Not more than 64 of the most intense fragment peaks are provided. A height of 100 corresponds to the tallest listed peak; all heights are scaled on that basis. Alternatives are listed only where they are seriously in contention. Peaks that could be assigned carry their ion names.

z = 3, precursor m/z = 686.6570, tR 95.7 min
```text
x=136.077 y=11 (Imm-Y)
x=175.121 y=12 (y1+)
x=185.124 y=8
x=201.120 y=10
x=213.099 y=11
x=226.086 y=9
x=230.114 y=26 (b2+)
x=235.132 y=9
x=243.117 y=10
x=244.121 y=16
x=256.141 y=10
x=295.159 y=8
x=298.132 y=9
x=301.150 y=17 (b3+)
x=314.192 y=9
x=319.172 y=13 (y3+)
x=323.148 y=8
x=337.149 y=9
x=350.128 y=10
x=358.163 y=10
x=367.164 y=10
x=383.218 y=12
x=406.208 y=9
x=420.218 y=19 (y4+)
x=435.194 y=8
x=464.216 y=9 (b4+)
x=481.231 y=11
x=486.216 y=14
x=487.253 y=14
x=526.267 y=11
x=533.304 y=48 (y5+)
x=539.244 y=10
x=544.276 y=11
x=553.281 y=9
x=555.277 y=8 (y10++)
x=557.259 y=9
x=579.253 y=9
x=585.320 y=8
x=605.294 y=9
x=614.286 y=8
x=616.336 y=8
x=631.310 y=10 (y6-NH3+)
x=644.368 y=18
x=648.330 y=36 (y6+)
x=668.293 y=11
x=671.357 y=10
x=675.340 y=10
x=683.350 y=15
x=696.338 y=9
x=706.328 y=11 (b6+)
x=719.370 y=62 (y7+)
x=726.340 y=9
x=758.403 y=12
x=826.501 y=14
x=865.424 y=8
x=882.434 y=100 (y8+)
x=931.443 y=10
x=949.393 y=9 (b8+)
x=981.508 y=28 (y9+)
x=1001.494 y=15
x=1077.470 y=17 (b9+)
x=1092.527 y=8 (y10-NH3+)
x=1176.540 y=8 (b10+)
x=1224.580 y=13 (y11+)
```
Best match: TQAYQNQDQVYADLTSGR
Estimated confidence: very high
Modifications: none
Elemental formula: C86H132N26O33
Precursor mass error: +2.0 ppm
Backbone bonds with an ion: 14 of 17
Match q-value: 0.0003
Measured neutral mass: 2056.949 Da
Order taken from the database: T1-Q2, Q5-N6, S16-G17

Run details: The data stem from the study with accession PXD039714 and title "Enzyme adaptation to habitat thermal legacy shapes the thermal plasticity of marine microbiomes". Sediment microbial proteins extracted, stacking SDS-PAGE gel, in-gel trypsin digestion, C18 StageTip desalting, nanoLC C18 (75 µm x 15 cm) on TripleTOF 5600, searched against site metagenomes. Sample conditions: organism: marine sediment microbial community; material: marine sediment proteome. Digestion enzyme: trypsin. Which instrument? TripleTOF 5600.